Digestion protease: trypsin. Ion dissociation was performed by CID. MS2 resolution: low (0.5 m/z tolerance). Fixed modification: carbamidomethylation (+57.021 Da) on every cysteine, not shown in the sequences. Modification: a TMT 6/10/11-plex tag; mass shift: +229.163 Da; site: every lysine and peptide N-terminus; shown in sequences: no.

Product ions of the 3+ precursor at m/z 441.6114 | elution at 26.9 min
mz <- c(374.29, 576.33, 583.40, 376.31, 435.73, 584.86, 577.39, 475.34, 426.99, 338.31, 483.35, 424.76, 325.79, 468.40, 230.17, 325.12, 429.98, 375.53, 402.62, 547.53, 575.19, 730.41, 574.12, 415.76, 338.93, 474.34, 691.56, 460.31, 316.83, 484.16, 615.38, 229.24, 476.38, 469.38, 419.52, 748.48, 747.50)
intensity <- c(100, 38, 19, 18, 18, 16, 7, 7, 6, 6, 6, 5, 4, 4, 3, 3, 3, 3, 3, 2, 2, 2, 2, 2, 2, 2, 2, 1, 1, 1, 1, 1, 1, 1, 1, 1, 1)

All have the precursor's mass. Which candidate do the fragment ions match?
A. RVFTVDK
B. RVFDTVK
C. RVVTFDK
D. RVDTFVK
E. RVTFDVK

Answer: B (RVFDTVK).

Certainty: confident
Fragment ions:
376.31 → y1+
475.34 → y2+
576.33 → y3+
374.29 → b4++
424.76 → b5++
468.40 → b2-NH3+
435.73 → p-H2O+++
469.38 → b2-NH3+ M+1
476.38 → y2+ M+1
577.39 → y3+ M+1